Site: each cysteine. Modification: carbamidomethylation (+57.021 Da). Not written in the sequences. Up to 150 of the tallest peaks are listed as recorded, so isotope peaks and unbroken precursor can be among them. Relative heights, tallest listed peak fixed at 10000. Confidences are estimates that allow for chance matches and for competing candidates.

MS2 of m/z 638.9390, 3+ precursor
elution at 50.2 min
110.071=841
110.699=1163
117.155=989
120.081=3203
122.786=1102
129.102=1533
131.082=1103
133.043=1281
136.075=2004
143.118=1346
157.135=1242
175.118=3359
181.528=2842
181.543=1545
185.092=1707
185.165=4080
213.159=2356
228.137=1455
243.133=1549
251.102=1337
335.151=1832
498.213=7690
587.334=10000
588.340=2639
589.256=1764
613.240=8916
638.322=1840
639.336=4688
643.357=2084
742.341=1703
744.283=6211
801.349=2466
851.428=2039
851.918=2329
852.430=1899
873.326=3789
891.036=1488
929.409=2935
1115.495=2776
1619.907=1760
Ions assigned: 175.12 is y1+, 335.15 is y2+, 498.21 is y3+, 613.24 is y4+, 744.28 is y5+, 873.33 is y6+, 589.26 is b5+, 801.35 is b7+, 929.41 is b9+, 243.13 is int. LE, 120.08 is imm. F, 133.04 is imm. C(cam), 136.08 is imm. Y
Interpretation: TPENFPDAGLEMN[Deamidated]YCR
Probability correct: 0.99
Molecular formula: C81H119N21O29S2; Explained intensity: 44%; Cleavages seen: 9 of 15; Protein's organism: Mus musculus; Neutral mass: 1913.795 Da

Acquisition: Derived from Mus musculus. Experimental condition: material: liver extracellular matrix scaffold; genotype: wild type (Mfap2+/+ littermate); treatment: carbon tetrachloride (CCl4) injection; time: 8 weeks of CCl4; extract: decellularized insoluble matrix, in-solution digest. Protease for the digest: trypsin. Spectra were acquired by HCD fragmentation; the instrument was LTQ Orbitrap Elite.